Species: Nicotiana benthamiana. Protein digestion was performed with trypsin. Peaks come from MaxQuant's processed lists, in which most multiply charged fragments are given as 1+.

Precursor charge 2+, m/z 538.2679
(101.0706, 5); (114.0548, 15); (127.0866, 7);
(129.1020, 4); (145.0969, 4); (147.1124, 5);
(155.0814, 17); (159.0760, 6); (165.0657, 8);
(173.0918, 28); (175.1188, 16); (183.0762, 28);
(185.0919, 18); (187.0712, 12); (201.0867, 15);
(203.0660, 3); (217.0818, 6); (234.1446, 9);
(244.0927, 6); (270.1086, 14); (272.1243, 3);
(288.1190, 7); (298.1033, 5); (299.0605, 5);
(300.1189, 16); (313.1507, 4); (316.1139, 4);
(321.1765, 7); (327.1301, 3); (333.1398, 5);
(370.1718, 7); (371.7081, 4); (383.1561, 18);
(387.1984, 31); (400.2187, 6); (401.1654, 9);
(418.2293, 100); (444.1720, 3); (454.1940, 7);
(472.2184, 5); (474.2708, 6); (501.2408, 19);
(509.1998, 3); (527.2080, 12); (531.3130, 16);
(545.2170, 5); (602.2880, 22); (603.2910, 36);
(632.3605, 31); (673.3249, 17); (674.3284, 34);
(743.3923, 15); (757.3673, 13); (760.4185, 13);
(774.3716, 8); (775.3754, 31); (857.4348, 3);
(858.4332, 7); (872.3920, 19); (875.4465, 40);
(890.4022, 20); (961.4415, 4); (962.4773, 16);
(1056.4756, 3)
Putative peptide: [+42.0106]-ASDQTLPSSK
Assignment confidence: 0.80
Neutral mass: 1074.521 Da
Labelled peaks: 101.07: Q immonium; 114.05: b1; 129.10: y1-H2O; 147.11: y1; 173.09: a2; 183.08: b2-H2O; 185.09: PS internal; 201.09: b2; 203.07: SD internal; 234.14: y2; 244.09: DQ internal; 272.12: PSS internal; 288.12: a3; 298.10: b3-H2O; 316.11: b3; 321.18: y3; 371.71: y7-H2O++; 400.22: y4-H2O; 418.23: y4; 444.17: b4; 527.21: b5-H2O; 531.31: y5; 545.22: b5; 632.36: y6; 743.39: y7-NH3; 760.42: y7; 857.43: y8-H2O; 875.45: y8; 962.48: y9